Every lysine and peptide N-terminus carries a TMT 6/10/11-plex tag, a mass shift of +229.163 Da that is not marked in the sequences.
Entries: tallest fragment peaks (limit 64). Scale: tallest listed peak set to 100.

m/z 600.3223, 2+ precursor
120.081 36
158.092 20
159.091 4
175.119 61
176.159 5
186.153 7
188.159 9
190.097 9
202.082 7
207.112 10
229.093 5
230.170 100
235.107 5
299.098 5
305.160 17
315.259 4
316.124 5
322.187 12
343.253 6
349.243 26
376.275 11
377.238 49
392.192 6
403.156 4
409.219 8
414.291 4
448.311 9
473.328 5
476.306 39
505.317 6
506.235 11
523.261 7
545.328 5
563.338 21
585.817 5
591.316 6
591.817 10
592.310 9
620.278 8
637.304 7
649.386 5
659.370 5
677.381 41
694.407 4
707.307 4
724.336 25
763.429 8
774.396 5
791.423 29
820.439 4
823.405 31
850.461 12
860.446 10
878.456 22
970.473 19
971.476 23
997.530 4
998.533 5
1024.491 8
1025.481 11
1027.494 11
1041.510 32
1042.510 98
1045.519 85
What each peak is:
y1 +R	175.119
y2 +F	322.187
y3 +S	409.219
y4 +N	523.261
y5 +N	637.304
y6 +S	724.336
y7 +V	823.405
b1 +F	377.238
b2 +V	476.306
b3 +S	563.338
b4 +N	677.381
b5 +N	791.423
b6 +S	878.456
y1-17	158.092
y2-17	305.160
y3-17	392.192
y4-17	506.235
y5-17	620.278
y6-17	707.307
b3-18	545.328
b4-18	659.370
b5-17	774.396
b6-18	860.446
a1	349.243
a2	448.311
a4	649.386
a5	763.429
a6	850.461
prec-18^2	591.316
SN internal	202.082
SF-28 internal	207.112
NN internal	229.093
SF internal	235.107
SNN internal	316.124
SNNS internal	403.156
imm. F	120.081
tag ion	230.170
Sequence: FVSNNSFR (near certain)
Modified residues: only the fixed ones
Intensity explained: 63%
Backbone bonds with an ion: 7 of 7
Measured neutral mass: 1198.630 Da

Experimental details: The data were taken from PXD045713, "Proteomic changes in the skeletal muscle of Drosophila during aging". This one is from Drosophila melanogaster. Experimental condition: run type: fraction series; strain: w1118; material: thorax (skeletal muscle), male; mixed conditions: age 1 week and 8 weeks; fraction: 3. For digestion, trypsin was used. Mass spectrometer Orbitrap Fusion, fragmentation HCD.